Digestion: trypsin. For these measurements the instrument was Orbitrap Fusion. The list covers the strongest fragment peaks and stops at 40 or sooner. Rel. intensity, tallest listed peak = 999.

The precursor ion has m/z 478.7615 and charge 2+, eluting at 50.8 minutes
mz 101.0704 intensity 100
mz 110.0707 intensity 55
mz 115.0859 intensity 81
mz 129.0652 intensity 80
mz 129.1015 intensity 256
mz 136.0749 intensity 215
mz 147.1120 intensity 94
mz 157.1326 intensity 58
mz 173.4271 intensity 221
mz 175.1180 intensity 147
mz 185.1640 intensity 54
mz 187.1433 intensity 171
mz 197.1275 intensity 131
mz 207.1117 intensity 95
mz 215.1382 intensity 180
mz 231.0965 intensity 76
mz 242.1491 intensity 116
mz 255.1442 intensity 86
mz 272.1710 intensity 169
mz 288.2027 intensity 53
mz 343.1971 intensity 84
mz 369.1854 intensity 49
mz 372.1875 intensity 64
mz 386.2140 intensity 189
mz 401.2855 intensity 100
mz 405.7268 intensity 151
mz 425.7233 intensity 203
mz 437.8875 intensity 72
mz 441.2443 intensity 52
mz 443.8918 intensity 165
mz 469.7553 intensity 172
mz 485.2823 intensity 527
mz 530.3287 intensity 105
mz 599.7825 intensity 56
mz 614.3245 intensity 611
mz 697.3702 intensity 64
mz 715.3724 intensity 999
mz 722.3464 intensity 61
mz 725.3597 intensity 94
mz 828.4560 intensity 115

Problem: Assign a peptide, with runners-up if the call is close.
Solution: GALTEVNPR 99%

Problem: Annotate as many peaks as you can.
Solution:
101.0704,a(2)
129.0652,b(2)
175.1180,y(1)
187.1433,int(LT-CO)
197.1275,int(LT-H2O)
215.1382,int(LT)
231.0965,int(TE)
242.1491,b(3)
255.1442,y(2)-NH3
272.1710,y(2)
343.1971,b(4)
369.1854,y(3)-NH3
386.2140,y(3)
405.7268,y(7)-H2O++
441.2443,y(8)-H2O++
469.7553,parent-H2O++
485.2823,y(4)
614.3245,y(5)
715.3724,y(6)
828.4560,y(7)

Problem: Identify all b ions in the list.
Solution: b2, b3 and b4.